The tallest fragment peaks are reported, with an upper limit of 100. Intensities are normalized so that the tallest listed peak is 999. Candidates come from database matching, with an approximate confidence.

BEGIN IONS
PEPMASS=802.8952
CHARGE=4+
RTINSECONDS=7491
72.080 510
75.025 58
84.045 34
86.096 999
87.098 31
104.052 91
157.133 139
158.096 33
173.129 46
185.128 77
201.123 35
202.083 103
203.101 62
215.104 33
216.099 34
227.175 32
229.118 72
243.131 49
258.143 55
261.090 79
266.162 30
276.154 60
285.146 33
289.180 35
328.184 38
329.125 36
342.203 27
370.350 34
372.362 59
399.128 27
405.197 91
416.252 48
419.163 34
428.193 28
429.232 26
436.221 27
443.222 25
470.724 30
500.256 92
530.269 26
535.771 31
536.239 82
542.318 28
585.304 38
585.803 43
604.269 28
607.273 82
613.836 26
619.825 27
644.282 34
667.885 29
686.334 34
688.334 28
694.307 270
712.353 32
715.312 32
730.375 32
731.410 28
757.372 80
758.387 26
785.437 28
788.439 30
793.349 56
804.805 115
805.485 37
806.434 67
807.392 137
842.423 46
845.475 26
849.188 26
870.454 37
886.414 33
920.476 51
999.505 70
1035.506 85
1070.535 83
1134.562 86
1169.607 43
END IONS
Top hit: AISQEDILEAVSNMTVMEIVDLISAMEEK 99%
Modified residues: none
Molecular formula: C136H230N32O50S3
Error: -2.6 ppm
Share of listed intensity explained: 71%
Backbone bonds with an ion: 16 of 28
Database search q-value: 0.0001
Species: Methylotuvimicrobium alcaliphilum
Measured neutral mass: 3207.552 Da
Order taken from the database: A1-I2, S3-D6, S12-I19, E28-K29
Fragment assignments: 72.080 = imm(V), 84.045 = imm(E-H2O), 86.096 = imm(L/I), 87.098 = imm(L/I) iso1, 104.052 = imm(M), 157.133 = a_2, 173.129 = internal-IS-CO, 185.128 = b_2, 201.123 = internal-IS, 202.083 = internal-SN, 203.101 = y_3^2+, 215.104 = internal-VD, 216.099 = internal-SQ, 227.175 = internal-IL, 229.118 = internal-DI, 243.131 = internal-LE, 258.143 = y_2-H2O, 261.090 = internal-ME, 276.154 = y_2, 328.184 = internal-IVD, 342.203 = internal-DIL, 405.197 = y_3, 429.232 = internal-DLIS, 536.239 = y_4, 607.273 = y_5, 644.282 = b_6, 694.307 = y_6, 757.372 = b_7, 807.392 = y_7, 870.454 = b_8, 920.476 = y_8, 999.505 = b_9, 1035.506 = y_9, 1070.535 = b_10, 1134.562 = y_10, 1169.607 = b_11

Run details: organism=Methylotuvimicrobium alcaliphilum 20Z. The study asks how a Methylotuvimicrobium alcaliphilum strain adapted by laboratory evolution to tolerate rhamnolipids differs from its parent when grown on methane without rhamnolipids. The wild-type and adapted (DASS) strains were grown in triplicate in Pi medium under methane–air, and cells were harvested at 24 and 48 h for whole-proteome analysis. Proteomic results were combined with metabolite and fatty acid measurements. Sample details: material: cells; medium: Pi medium with methane. The proteins underwent trypsin digestion. Acquired on 6550 iFunnel Q-TOF LC/MS.